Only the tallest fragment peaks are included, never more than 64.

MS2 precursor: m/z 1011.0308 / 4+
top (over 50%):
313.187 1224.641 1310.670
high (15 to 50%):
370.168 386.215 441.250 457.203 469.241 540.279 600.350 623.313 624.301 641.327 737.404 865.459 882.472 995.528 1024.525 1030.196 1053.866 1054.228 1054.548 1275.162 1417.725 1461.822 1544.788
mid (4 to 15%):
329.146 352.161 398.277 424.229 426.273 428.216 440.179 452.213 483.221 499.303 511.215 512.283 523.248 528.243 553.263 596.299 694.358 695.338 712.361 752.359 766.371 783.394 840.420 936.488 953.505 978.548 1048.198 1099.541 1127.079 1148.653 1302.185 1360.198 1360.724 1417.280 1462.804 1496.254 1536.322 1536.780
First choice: LQAIGADNVAPGTNVATPVFDGAREDELAGLLQHTIPNR (0.99)
Chemical formula: C175H282N52O58; Theoretical neutral mass: 4040.0716 Da; Mass error: +5.6 ppm; Bonds covered: 19 of 38
Identified fragments: 386.215: y3 +PNR; 499.303: y4 +I; 600.350: y5 +T; 737.404: y6 +H; 865.459: y7 +Q; 978.548: y8 +L; 1148.653: y10 +GL; 1461.822: y13 +ELA; 995.528: y18++; 1224.641: y22++; 1275.162: y23++ +T; 1310.670: y24++ +A; 1360.198: y25++ +V; 1496.254: y28++ +GTN; 1544.788: y29++ +P; 1030.196: y29+++; 1053.866: y30+++ +A; 313.187: b3 +LQA; 426.273: b4 +I; 783.394: b8; 882.472: b9 +V; 953.505: b10 +A; 424.229: y7-H2O++; 1302.185: y24-NH3++; 766.371: b8-NH3; 936.488: b10-NH3; 398.277: a4; 329.146: internal-DNV; 469.241: internal-PGTNV; 540.279: internal-PGTNVA

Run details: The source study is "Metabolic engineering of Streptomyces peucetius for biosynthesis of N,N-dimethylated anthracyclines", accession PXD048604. The sample analysed here came from Streptomyces peucetius subsp. caesius. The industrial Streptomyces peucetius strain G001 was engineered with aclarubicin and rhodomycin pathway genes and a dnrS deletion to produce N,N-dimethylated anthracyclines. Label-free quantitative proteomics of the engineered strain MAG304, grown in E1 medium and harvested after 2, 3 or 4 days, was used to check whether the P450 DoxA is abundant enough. The digesting enzyme was trypsin. The instrument in this experiment was Q Exactive HF; ions were fragmented by HCD.